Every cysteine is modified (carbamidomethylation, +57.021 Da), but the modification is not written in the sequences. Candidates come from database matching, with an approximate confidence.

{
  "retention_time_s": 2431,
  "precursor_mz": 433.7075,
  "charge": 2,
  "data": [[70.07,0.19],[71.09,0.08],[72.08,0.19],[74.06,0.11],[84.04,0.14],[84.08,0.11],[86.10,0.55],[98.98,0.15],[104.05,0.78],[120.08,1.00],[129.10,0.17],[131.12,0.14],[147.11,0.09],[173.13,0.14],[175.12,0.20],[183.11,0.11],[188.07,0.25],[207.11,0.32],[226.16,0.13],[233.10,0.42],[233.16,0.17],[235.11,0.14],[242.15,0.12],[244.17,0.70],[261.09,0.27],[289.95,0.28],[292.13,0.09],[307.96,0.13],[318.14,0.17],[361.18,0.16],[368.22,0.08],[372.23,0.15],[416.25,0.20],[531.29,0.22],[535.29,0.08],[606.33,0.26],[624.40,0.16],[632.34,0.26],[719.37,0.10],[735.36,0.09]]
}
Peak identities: 104.05 = imm M, 244.17 = y2, 233.10 = a2, 261.09 = b2, 606.33 = y6, 70.07 = imm P, 129.10 = y1-18, 372.23 = y4, 84.04 = imm E-18, 226.16 = y2-18, 84.08 = imm K-17, 292.13 = int(AYG), 735.36 = y7, 147.11 = y1, 535.29 = y5
Proposed peptides:
#1 MEAYGAPK - confident, 99%
Molecular formula: C38H59N9O12S; Calculated monoisotopic mass: 865.4004 Da; Error: +0.1 ppm; Matched intensity: 40%; Protein match: Probable proton/glutamate-aspartate symporter (gltP, Q9HT91); Neutral mass: 865.400 Da; Order not fixed by the main ion series: G5-A6
Probable co-eluting peptide: FSTVAGER [z=2] - 175.12 = y1, 235.11 = b2, 361.18 = y3, 531.29 = y5, 632.34 = y6, 719.37 = y7

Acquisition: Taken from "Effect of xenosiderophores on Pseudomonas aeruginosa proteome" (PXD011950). Sample from Pseudomonas aeruginosa PAO1. Conditions of this sample: strain: PAO1; material: cell lysate; medium: iron-starvation medium. Digestion was done with trypsin. MS used: Q Exactive.